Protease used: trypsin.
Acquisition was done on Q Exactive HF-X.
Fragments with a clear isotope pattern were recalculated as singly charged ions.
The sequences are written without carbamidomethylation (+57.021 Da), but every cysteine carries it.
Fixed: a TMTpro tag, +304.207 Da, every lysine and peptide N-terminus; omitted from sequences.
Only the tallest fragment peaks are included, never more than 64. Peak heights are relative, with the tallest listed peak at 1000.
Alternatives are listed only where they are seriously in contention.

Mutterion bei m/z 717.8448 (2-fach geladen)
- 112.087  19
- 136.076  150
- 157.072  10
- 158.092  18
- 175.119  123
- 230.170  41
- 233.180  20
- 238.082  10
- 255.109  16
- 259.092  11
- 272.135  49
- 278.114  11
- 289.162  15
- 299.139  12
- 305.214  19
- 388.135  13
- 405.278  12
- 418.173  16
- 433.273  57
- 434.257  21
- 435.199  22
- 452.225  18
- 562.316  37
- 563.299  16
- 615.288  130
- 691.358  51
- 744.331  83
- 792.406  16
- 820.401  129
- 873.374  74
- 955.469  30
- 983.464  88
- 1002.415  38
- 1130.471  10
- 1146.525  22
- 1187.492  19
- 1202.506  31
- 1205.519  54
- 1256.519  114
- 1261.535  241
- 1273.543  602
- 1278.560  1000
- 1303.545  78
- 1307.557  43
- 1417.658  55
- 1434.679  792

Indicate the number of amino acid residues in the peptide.
8 residues long.

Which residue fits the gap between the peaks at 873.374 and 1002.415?
Between the peaks lies a gap of 129.041, matching glutamate (E), for which the residue mass is 129.043.

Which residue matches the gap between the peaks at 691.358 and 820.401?
Taking the difference yields 129.043, in agreement with glutamate (E), residue mass 129.043.

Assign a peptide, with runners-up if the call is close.
QEEEYYNR (prob. 0.99)

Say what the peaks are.
- 1434.679: p
- 136.076: Y immonium
- 615.288: y4
- 820.401: b4
- 175.119: y1
- 983.464: b5
- 744.331: y5
- 873.374: y6
- 433.273: b1
- 691.358: b3
- 272.135: y2-NH3
- 1002.415: y7
- 562.316: b2
- 955.469: a5
- 435.199: y3-NH3
- 1146.525: b6
- 305.214: cleaved tag
- 112.087: R-NH3 immonium
- 158.092: y1-NH3
- 452.225: y3
- 792.406: a4
- 289.162: y2
- 388.135: int EEE
- 405.278: a1

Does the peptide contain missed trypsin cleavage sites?
None present.